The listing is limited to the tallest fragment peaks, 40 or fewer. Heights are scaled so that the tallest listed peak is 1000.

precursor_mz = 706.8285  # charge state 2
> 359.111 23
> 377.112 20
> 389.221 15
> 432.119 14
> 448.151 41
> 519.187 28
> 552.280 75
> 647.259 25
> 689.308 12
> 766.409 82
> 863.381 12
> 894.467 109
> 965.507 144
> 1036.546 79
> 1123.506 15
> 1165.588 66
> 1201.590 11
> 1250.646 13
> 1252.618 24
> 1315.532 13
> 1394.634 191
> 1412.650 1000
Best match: C[+57.0215]SEAAQK[+86.0368]YVDR, 0.90
Modified residues: carbamidomethylation on C1 and hydroxyisobutyrylation on K7
Elemental formula: C58H93N17O22S
Error: +1.6 ppm
Explained intensity: 84%
Neutral mass: 1411.642 Da
Order not fixed by the main ion series: D10-R11
Ion assignments: {"389.221": "y3", "552.280": "y4", "766.409": "y5", "894.467": "y6", "965.507": "y7", "1036.546": "y8", "1165.588": "y9", "1252.618": "y10", "377.112": "b3", "448.151": "b4", "519.187": "b5", "1123.506": "b9", "1412.650": "parent"}

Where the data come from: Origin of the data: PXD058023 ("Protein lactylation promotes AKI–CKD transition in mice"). Origin (species): Mus musculus. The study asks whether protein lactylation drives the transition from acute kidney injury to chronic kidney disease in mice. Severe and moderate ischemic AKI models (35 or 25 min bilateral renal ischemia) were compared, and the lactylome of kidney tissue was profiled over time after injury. Conditions of this sample: material: kidney. Proteins were digested with trypsin. Spectra were acquired on timsTOF Pro. Where isotope peaks gave a fragment's charge, it was converted to its singly charged m/z.